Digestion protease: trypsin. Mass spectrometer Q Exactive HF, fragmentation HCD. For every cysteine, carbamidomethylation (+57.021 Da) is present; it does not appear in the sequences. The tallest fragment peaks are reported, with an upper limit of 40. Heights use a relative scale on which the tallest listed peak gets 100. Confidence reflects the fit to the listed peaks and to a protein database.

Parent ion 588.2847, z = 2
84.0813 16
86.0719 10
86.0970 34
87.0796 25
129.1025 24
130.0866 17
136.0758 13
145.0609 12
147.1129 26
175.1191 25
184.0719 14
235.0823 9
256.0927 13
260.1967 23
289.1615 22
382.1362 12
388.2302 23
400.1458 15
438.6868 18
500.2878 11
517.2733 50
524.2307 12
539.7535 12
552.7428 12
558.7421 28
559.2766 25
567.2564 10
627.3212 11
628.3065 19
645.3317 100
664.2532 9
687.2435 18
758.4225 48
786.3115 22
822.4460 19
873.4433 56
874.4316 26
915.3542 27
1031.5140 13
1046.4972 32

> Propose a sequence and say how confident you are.
GSGTDIQEVNR
Chance of being right: 99%
Also possible: -

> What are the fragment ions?
y1+ = 175.1191 | y2+ = 289.1615 | y3+ = 388.2302 | y4+ = 517.2733 | y5+ = 645.3317 | y6+ = 758.4225 | y7+ = 873.4433 | y9+ = 1031.5140 | b2+ = 145.0609 | y5-H2O+ = 627.3212 | y5-NH3+ = 628.3065 | b3-H2O+ = 184.0719 | b5-H2O+ = 400.1458 | L/I immonium = 86.0970